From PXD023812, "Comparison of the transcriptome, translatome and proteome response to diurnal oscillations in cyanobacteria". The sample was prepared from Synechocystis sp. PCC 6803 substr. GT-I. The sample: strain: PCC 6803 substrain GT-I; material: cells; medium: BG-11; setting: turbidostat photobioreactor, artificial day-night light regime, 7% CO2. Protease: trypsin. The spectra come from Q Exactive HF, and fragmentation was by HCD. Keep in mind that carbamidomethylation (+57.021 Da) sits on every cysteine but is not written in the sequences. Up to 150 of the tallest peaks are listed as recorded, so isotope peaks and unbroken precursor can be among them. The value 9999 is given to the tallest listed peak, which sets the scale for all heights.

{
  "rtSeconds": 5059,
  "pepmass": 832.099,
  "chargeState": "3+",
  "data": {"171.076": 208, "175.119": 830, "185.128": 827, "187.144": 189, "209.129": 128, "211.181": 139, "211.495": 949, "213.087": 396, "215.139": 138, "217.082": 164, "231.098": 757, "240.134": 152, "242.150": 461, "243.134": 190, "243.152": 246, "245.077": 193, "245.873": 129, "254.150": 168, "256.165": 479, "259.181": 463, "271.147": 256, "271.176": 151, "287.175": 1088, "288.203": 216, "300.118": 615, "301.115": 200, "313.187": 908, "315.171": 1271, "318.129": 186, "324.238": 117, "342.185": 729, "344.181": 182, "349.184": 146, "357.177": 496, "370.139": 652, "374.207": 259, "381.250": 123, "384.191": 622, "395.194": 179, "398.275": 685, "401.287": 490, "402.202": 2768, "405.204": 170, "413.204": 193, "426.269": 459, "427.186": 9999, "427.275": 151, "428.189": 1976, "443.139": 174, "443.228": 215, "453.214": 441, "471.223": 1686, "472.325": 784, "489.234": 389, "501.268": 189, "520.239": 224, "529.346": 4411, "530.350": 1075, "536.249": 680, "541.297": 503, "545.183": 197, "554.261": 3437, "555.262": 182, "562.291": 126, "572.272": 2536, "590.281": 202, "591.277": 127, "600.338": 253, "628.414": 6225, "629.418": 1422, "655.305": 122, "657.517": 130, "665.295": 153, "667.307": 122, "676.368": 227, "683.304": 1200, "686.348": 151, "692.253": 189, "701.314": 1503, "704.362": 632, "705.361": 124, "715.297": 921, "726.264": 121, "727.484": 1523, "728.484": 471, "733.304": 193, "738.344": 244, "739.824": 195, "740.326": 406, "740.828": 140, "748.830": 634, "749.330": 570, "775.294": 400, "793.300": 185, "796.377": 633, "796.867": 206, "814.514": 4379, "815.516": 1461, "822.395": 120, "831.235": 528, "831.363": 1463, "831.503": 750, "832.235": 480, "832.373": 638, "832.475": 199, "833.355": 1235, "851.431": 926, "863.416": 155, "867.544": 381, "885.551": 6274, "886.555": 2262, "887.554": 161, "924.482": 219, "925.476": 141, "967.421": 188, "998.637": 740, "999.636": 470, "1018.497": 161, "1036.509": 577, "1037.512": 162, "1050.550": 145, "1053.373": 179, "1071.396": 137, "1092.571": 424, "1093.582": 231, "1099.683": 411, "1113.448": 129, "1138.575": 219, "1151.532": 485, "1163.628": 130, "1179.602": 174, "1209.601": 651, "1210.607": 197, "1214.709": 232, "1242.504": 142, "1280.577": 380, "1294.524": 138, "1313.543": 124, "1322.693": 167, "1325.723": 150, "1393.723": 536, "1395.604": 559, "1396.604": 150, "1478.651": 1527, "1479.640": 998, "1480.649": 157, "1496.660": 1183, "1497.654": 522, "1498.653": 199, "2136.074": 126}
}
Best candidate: AIAGLDYFGQDEDTIASVVGALLR (99%)
Modified residues: none | Elemental formula: C111H176N28O37 | Monoisotopic mass: 2493.2751 Da | Matched intensity: 46% | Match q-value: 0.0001 | Measured neutral mass: 2493.275 Da
Fragment matches: y1 at 175.119; y2 at 288.203; y3 at 401.287; y4 at 472.325; y5 at 529.346; y6 at 628.414; y7 at 727.484; y8 at 814.514; y9 at 885.551; y10 at 998.637; y11 at 1099.683; y12 at 1214.709; b2 at 185.128; b3 at 256.165; b4 at 313.187; b5 at 426.269; b6 at 541.297; b7 at 704.362; b8 at 851.431; b10 at 1036.509; b11 at 1151.532; b12 at 1280.577; b13 at 1395.604; b14 at 1496.660; y2-NH3 at 271.176; y9-H2O at 867.544; b7-H2O at 686.348; b10-H2O at 1018.497; b14-H2O at 1478.651; a5 at 398.275; a7 at 676.368; int TI-CO at 187.144; int TI at 215.139; int DT at 217.082; int IAG at 242.150; int DE at 245.077; int GQD at 301.115; int AGLD at 357.177; b5 isotope at 427.275; y5 isotope at 530.350; y6 isotope at 629.418; b7 isotope at 705.361; y7 isotope at 728.484; y8 isotope at 815.516; y9 isotope at 886.555; y9 2nd isotope at 887.554; y10 isotope at 999.636; b10 isotope at 1037.512; b13 isotope at 1396.604; b14 isotope at 1497.654; b14 2nd isotope at 1498.653